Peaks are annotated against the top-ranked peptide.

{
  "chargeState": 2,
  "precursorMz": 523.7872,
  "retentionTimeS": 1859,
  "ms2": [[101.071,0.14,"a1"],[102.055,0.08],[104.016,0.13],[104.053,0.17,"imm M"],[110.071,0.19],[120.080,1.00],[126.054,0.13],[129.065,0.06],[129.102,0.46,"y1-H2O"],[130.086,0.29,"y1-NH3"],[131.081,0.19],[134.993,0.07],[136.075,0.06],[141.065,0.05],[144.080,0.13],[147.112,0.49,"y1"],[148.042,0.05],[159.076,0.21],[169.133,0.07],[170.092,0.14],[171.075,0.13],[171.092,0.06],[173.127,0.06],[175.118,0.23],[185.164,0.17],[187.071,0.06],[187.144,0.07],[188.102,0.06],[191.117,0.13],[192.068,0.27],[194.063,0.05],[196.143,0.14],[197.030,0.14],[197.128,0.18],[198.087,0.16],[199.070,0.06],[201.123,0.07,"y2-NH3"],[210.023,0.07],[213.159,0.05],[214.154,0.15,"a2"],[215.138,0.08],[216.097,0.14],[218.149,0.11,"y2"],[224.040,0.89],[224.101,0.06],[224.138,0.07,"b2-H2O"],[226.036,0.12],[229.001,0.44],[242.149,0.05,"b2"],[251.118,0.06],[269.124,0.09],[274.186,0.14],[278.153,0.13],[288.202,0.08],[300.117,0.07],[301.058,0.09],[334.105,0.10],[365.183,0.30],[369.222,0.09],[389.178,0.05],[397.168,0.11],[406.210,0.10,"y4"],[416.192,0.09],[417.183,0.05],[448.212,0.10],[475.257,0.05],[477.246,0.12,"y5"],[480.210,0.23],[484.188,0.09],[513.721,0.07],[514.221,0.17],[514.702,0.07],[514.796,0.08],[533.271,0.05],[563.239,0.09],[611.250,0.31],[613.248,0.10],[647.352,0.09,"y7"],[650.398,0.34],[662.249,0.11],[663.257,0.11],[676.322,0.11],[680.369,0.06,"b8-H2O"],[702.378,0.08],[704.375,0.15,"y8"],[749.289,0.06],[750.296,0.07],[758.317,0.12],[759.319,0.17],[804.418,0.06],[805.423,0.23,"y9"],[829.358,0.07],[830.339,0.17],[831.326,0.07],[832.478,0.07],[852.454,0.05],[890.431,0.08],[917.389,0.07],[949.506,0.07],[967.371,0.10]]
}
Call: QLTGGLAGMAK, confident
Modifications: none | Molecular formula: C44H79N13O14S | Theoretical neutral mass: 1045.5590 Da | Explained intensity: 20% | Bonds covered: 7 of 10 | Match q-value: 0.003 | Observed mass: 1045.560 Da

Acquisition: Protein cleavage by trypsin. Recorded on Q Exactive HF.